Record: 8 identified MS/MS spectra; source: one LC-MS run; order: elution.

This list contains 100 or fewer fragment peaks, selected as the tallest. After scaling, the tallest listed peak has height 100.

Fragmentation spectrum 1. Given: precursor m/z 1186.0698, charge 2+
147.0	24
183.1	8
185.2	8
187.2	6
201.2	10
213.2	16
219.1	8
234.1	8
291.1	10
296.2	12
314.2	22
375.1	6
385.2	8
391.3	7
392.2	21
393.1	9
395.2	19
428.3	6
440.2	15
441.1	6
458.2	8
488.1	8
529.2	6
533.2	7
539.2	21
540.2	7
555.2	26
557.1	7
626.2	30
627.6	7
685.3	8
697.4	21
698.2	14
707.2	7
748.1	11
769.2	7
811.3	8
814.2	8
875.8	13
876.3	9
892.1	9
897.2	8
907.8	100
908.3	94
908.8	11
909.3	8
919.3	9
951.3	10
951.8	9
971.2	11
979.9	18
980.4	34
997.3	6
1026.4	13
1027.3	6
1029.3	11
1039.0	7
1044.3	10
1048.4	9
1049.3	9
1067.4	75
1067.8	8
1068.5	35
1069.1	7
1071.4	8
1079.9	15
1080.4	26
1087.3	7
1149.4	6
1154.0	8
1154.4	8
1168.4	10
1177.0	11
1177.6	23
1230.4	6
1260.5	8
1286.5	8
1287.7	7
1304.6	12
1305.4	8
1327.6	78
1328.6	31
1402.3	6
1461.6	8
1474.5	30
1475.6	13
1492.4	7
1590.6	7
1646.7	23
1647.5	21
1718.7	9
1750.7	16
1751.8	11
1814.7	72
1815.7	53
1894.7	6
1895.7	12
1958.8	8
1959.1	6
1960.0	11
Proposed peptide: IVTVGSPAGDM[+15.9949]PYPC[+57.0215]LAAYGTSK (prob. 0.99)
Cleavages seen: 14 of 22
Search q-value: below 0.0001
Source protein: 11-beta-hydroxysteroid dehydrogenase type 2 (Hsd11b2, P51661)
Position in protein: 214-236
Organism: Mus musculus
Neutral mass: 2370.125 Da
Interpreted peaks:
147.0  y1
185.2  a2
213.2  b2
234.1  y2
296.2  b3-18
314.2  b3
375.1  y4-17
385.2  a4
392.2  y4
395.2  b4-18
529.2  a6
539.2  b6-18
555.2  y5
557.1  b6
626.2  y6
697.4  y7 or a8
707.2  b8-18
907.8  y17^2+
951.3  y18^2+
980.4  y19^2+
1026.4  b11-18
1027.3  b11-18 isotope
1044.3  b11
1067.4  y10
1079.9  y21^2+
1177.0  prec-18^2+
1286.5  b13-18
1287.7  b13-18 isotope
1304.6  b13
1305.4  b13 isotope
1327.6  y12
1328.6  y12 isotope
1474.5  y13
1475.6  y13 isotope
1646.7  y15
1647.5  y15 isotope
1814.7  y17
1815.7  y17 isotope
1958.8  y19

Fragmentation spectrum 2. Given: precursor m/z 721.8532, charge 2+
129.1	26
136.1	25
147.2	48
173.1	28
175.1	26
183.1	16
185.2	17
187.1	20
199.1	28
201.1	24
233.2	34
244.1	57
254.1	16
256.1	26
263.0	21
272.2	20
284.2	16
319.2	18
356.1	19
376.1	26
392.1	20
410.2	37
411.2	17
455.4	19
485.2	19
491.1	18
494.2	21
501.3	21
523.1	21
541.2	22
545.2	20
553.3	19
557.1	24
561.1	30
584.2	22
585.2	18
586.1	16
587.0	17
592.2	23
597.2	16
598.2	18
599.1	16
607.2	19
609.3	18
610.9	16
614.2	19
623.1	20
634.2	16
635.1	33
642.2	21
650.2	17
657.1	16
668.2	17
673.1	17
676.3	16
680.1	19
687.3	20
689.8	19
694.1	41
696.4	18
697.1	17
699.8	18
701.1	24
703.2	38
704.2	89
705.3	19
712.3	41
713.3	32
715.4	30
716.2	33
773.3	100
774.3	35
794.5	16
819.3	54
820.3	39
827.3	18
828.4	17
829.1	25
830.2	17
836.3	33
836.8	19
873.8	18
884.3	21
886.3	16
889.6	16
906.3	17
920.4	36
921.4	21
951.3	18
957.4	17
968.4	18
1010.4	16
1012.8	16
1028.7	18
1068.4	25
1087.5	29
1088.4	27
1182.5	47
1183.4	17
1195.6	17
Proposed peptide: FIDM[+15.9949]FPDSSLVR (prob. 0.90)
Cleavages seen: 7 of 11
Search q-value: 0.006
Source protein: ATP-dependent RNA helicase SUPV3L1, mitochondrial (Supv3l1, Q80YD1)
Position in protein: 645-656
Organism: Mus musculus
Neutral mass: 1441.692 Da
Interpreted peaks:
175.1  y1
233.2  a2
256.1  y2-18
376.1  b3
523.1  b4
561.1  y5
642.2  a5
676.3  y6
773.3  y7
774.3  y7 isotope
920.4  y8
921.4  y8 isotope
951.3  b8-18
1182.5  y10
1183.4  y10 isotope

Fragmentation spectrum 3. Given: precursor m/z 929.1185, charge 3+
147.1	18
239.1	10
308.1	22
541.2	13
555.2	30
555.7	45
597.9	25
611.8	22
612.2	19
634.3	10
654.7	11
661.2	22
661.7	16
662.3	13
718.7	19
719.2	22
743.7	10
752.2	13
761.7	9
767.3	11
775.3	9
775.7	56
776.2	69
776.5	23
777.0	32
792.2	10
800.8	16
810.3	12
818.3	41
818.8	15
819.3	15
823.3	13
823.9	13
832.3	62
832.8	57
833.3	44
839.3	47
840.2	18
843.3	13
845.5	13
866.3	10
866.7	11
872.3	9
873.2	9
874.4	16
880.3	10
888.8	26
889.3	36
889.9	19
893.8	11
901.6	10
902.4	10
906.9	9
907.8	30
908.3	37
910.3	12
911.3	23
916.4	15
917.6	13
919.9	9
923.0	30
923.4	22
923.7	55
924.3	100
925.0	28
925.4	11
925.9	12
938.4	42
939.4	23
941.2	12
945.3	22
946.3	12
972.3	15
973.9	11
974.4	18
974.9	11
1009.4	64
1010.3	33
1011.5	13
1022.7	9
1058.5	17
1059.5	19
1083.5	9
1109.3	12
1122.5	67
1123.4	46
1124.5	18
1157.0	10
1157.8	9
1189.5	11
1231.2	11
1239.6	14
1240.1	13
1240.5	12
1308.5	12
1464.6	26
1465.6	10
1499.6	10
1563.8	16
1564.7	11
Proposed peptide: IGHTGM[+15.9949]ETEHIVDNILAVSEM[+15.9949]LSEK (prob. 0.99)
Cleavages seen: 17 of 24
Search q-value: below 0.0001
Source protein: Ribosomal L1 domain-containing protein 1 (Rsl1d1, Q8BVY0)
Position in protein: 215-239
Organism: Mus musculus
Neutral mass: 2784.334 Da
Interpreted peaks:
147.1  y1
308.1  b3
555.2  b10^2+ or b15^3+
611.8  b11^2+
661.2  b12^2+
718.7  b13^2+
752.2  y6
776.2  b14^2+
823.3  b15-18^2+
832.3  b15^2+
839.3  y7
840.2  y7 isotope
843.3  b8
889.3  b16^2+
923.4  prec-18^3+
924.3  b17^2+
938.4  y8
939.4  y8 isotope
972.3  b9
974.4  b18^2+
1009.4  y9
1010.3  y9 isotope
1022.7  y18^2+
1109.3  b10
1122.5  y10
1123.4  y10 isotope
1189.5  y21^2+
1239.6  y22^2+
1308.5  y23^2+
1464.6  y13
1465.6  y13 isotope
1563.8  y14
1564.7  y14 isotope

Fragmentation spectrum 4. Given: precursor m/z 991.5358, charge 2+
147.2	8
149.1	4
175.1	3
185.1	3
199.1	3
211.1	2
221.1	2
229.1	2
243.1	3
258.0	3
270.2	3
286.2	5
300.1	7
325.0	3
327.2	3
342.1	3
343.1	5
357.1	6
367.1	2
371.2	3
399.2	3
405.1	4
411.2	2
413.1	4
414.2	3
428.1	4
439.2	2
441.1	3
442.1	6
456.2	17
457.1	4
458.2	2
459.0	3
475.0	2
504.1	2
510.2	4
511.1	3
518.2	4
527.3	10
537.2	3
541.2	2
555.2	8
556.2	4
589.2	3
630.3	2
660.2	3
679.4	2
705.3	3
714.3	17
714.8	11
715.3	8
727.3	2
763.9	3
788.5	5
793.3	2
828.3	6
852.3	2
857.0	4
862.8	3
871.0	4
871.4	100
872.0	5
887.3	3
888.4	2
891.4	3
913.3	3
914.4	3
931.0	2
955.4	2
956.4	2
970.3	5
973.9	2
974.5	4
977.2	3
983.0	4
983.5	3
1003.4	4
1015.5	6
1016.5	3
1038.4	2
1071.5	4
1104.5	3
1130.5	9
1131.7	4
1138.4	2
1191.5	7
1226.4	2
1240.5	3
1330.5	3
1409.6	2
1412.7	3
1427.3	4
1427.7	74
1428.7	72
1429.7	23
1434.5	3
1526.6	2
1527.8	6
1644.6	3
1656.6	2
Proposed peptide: GVIGEVPSLDQVQAALTER (prob. 0.99)
Cleavages seen: 12 of 18
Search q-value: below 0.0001
Source protein: Separin (Espl1, P60330)
Position in protein: 1973-1991
Organism: Mus musculus
Neutral mass: 1981.057 Da
Interpreted peaks:
175.1  y1
270.2  b3
327.2  b4
405.1  y3
428.1  a5
456.2  b5
457.1  b5 isotope
518.2  y4
527.3  a6
537.2  b6-18
555.2  b6
589.2  y5
660.2  y6
714.3  y13^2+
828.3  y15^2+
887.3  y8
1015.5  y9
1016.5  y9 isotope
1130.5  y10
1131.7  y10 isotope
1409.6  y13-18
1427.7  y13
1428.7  y13 isotope

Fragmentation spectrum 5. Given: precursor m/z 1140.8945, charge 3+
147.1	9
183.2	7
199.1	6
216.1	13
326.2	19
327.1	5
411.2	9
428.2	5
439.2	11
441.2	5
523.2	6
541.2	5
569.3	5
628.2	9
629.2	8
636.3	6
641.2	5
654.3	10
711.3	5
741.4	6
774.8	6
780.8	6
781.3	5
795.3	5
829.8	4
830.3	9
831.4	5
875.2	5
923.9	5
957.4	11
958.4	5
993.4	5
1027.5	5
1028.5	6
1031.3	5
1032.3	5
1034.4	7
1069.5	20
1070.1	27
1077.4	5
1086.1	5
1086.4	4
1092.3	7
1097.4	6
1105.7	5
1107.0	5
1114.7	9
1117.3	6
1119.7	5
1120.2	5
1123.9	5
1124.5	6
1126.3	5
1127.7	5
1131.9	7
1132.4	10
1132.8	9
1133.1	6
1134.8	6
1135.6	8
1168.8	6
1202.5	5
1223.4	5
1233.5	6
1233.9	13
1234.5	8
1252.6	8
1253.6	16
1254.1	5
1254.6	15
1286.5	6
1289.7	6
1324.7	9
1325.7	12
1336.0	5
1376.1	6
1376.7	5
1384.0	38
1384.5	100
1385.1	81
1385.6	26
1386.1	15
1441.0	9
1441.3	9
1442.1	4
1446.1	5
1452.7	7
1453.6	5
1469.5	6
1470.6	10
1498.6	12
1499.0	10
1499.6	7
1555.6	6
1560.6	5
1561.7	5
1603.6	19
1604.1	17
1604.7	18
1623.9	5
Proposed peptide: SQPIDIPGFPVC[+57.0215]HLNSPGTTTEDSELPGWLR (prob. 0.90)
Cleavages seen: 11 of 30
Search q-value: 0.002
Source protein: Mitogen-activated protein kinase kinase kinase 5 (Map3k5, O35099)
Position in protein: 1295-1325
Organism: Mus musculus
Neutral mass: 3419.662 Da
Interpreted peaks:
216.1  b2
523.2  b5-18
541.2  b5
628.2  y5
636.3  b6-18
654.3  b6
741.4  y6
830.3  y15^2+
957.4  y8
958.4  y8 isotope
1034.4  b10-18
1069.5  y29^3+
1135.6  y20^2+
1233.9  y22^2+
1384.5  y25^2+
1441.0  y26^2+
1498.6  y27^2+
1603.6  y29^2+
1623.9  b30^2+

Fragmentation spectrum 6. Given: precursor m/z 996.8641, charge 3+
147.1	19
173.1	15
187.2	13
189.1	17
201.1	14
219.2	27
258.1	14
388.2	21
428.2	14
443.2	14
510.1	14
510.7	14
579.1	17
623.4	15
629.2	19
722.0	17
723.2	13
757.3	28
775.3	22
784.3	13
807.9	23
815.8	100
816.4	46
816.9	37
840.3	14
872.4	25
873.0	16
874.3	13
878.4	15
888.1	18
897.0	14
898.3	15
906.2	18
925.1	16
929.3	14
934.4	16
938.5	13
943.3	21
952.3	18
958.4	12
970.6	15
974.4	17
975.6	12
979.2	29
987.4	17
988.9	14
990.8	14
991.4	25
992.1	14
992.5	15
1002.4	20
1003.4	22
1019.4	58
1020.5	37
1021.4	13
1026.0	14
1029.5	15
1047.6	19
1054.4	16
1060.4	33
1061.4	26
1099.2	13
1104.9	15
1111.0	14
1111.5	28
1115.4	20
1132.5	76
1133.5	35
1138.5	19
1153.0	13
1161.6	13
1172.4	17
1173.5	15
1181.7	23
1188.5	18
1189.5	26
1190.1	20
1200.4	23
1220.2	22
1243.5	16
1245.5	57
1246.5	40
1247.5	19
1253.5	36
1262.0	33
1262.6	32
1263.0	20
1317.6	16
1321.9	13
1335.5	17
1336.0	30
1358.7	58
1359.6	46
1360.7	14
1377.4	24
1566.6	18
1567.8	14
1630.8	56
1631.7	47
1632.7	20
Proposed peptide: YKEDGEALLILLPSEEQGM[+15.9949]VQQLLQK (prob. 0.90)
Cleavages seen: 12 of 25
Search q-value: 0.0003
Source protein: Probable ATP-dependent RNA helicase DDX10 (Ddx10, Q80Y44)
Position in protein: 409-434
Organism: Mus musculus
Neutral mass: 2987.570 Da
Interpreted peaks:
147.1  y1
388.2  y3
510.1  b9^2+
623.4  b11^2+
629.2  y5
757.3  y6
775.3  b7-18
815.8  y14^2+
872.4  y15^2+
990.8  prec-18^3+
1003.4  y8
1019.4  b9
1020.5  b9 isotope
1060.4  y9
1061.4  y9 isotope
1132.5  b10
1133.5  b10 isotope
1188.5  y10
1245.5  b11
1246.5  b11 isotope
1317.6  y11
1358.7  b12
1359.6  b12 isotope
1630.8  y14
1631.7  y14 isotope

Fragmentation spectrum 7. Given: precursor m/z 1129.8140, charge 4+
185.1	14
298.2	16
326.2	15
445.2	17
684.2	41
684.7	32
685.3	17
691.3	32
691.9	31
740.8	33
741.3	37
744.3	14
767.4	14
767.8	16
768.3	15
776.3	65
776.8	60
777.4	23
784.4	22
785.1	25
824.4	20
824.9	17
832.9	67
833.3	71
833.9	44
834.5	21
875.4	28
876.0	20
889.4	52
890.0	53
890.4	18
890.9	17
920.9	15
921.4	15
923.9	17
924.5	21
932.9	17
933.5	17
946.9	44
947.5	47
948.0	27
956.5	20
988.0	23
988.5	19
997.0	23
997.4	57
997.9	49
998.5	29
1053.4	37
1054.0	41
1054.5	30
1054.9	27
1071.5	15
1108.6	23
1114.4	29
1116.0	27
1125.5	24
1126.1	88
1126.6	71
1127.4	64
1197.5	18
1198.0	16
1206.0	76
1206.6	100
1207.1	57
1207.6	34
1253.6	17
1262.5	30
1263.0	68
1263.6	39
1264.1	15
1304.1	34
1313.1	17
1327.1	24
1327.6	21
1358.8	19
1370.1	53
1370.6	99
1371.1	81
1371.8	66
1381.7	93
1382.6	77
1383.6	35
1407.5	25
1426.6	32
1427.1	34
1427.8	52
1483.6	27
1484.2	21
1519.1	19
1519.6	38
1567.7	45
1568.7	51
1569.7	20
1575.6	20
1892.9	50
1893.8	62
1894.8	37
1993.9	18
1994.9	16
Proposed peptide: SPIM[+15.9949]QGNTEQHQLALISQLC[+57.0215]GSITPEVWPNVDKYELFEK (prob. 0.99)
Cleavages seen: 19 of 38
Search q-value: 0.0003
Source protein: Cyclin-dependent kinase 9 (Cdk9, Q99J95)
Position in protein: 226-264
Organism: Mus musculus
Neutral mass: 4515.227 Da
Interpreted peaks:
185.1  b2
298.2  b3
445.2  b4
684.2  b12^2+
740.8  b13^2+
744.3  b7
776.3  b14^2+
784.4  y12^2+
832.9  b15^2+
889.4  b16^2+
933.5  b17^2+
946.9  y15^2+
956.5  y7
997.0  b18^2+
1053.4  b19^2+
1071.5  y8
1125.5  prec-18^4+
1126.1  y19^2+
1206.6  y20^2+
1263.0  y21^2+
1313.1  b24^2+
1327.1  y22^2+
1370.6  y23^2+
1381.7  y11
1382.6  y11 isotope
1427.1  y24^2+
1483.6  y25^2+
1519.1  y26^2+
1567.7  y12
1568.7  b28^2+
1575.6  y27^2+
1892.9  y15
1893.8  y15 isotope
1993.9  y16
1994.9  y16 isotope

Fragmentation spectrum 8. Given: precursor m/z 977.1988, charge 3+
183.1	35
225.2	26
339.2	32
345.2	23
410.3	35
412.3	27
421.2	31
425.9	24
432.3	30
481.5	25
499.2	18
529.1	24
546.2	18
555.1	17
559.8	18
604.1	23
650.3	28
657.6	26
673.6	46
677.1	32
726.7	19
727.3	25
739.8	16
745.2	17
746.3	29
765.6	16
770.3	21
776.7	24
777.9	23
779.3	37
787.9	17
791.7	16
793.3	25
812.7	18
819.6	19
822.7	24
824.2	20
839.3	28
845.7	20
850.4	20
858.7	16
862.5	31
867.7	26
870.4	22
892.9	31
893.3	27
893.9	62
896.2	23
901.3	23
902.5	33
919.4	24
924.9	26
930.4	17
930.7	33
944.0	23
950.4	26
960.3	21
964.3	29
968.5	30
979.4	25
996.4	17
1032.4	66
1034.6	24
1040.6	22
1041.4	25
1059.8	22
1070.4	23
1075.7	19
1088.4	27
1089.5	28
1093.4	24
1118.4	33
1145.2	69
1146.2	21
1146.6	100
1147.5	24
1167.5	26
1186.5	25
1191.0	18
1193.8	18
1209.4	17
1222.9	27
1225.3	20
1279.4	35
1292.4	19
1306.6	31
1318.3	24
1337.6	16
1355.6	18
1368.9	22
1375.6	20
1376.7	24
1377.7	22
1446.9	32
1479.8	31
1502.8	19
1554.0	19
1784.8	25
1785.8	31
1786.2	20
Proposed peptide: ILLSQTTGM[+15.9949]AIPLQASSLDDISLLSTPK (prob. 0.90)
Cleavages seen: 10 of 27
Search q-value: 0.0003
Source protein: Nucleoprotein TPR (Tpr, F6ZDS4)
Position in protein: 690-717
Organism: Mus musculus
Neutral mass: 2928.575 Da
Interpreted peaks:
345.2  y3
432.3  y4
787.9  y15^2+
812.7  b16-18^2+
858.7  y8
892.9  y17^2+
979.4  b19^2+
1032.4  b10
1093.4  b21^2+
1355.6  b13
1375.6  y13
1446.9  y14
1784.8  y17
1785.8  y17 isotope

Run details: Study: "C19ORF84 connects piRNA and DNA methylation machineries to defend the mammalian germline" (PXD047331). This one is from Mus musculus. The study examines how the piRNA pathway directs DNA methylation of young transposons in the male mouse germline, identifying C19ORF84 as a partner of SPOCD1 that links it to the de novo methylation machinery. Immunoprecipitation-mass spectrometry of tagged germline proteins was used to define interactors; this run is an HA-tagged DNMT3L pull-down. The peptides come from proteins digested with trypsin. Which instrument and fragmentation? Orbitrap Fusion Lumos and HCD. The fragment scans are low resolution (about ±0.5 m/z).